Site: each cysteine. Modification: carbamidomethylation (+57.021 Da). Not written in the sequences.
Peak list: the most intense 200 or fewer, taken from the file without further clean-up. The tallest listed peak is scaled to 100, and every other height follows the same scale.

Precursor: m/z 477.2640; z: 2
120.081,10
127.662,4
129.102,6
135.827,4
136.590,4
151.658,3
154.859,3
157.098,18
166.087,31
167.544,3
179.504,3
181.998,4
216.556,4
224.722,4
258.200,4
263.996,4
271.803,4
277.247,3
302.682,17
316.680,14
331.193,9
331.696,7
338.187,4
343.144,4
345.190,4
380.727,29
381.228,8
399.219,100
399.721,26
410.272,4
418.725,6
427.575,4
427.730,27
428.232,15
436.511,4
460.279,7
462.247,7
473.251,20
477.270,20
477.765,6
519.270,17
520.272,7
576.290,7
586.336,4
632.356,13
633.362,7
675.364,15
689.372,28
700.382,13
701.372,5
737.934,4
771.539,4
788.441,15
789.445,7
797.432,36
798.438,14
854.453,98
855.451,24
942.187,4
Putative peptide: VGPNLHGIF
Probability: 99%
Chemical formula: C45H68N12O11 | Monoisotopic mass: 952.5131 Da | Share of listed intensity explained: 68% | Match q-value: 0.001 | Measured neutral mass: 952.513 Da | Specificity: one end was not made by the enzyme | Stretches of unproven order: H6-G7
Annotation:
120.08  immonium F
129.10  a2
157.10  b2
166.09  y1
399.22  y7 2+
399.72  y7 2+ isotope
427.73  y8 2+
428.23  y8 2+ isotope
462.25  int. PNLH
473.25  y4
519.27  int. PNLHG
520.27  int. PNLHG isotope
586.34  y5
632.36  int. PNLHGI
633.36  int. PNLHGI isotope
675.36  b7
700.38  y6
788.44  b8
789.45  b8 isotope
797.43  y7
798.44  y7 isotope
854.45  y8
855.45  y8 isotope

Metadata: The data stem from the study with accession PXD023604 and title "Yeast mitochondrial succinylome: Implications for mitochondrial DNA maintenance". Derived from Saccharomyces cerevisiae. The sample: material: mitochondria (mitoplasts); genotype: wild type; extract: anti-succinyllysine enrichment. Proteolysis was carried out with trypsin. MS instrument: LTQ Orbitrap Elite | fragmentation: HCD.